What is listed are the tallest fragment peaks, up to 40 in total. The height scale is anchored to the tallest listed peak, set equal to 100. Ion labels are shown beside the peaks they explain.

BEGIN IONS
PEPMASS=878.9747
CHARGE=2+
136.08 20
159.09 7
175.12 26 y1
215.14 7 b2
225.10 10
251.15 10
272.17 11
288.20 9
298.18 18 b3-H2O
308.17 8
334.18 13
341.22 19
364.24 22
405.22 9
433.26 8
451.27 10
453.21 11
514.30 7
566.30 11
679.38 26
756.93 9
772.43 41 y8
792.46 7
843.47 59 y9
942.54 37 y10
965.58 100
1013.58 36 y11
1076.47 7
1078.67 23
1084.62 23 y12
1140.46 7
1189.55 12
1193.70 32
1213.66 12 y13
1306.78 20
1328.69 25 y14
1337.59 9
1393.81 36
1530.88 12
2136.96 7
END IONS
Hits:
1. LTTLDEAAVAGAAEAVVR - 99%
Modified residues: none
Molecular formula: C75H129N21O27
Precursor mass error: -1.0 ppm
Share of listed intensity explained: 36%
Protein match: Atrazine chlorohydrolase (atzA, A0ABY3ZB80)
Protein's organism: Streptomyces rimosus
Measured neutral mass: 1755.935 Da
Residues the ladder does not order: L1-T2, T3-L4, G11-V17

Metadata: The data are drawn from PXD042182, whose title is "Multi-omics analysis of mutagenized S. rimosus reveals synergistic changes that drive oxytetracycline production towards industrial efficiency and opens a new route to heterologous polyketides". The sample was prepared from Streptomyces rimosus subsp. rimosus. Multi-omics comparison of wild-type Streptomyces rimosus with a classical-mutagenesis oxytetracycline hyperproducer, and a derivative in which the oxytetracycline cluster was deleted, grown in mannitol minimal medium. Label-free proteomes were taken during the oxytetracycline production phase (24 h) in biological triplicates. The runs here are MaxQuant peak-list partitions that each contain spectra from all samples. Conditions of this sample: material: cells. Peptides were generated by digestion with trypsin. Which instrument? Q Exactive HF. Note that fragments of known charge are reported as if singly charged.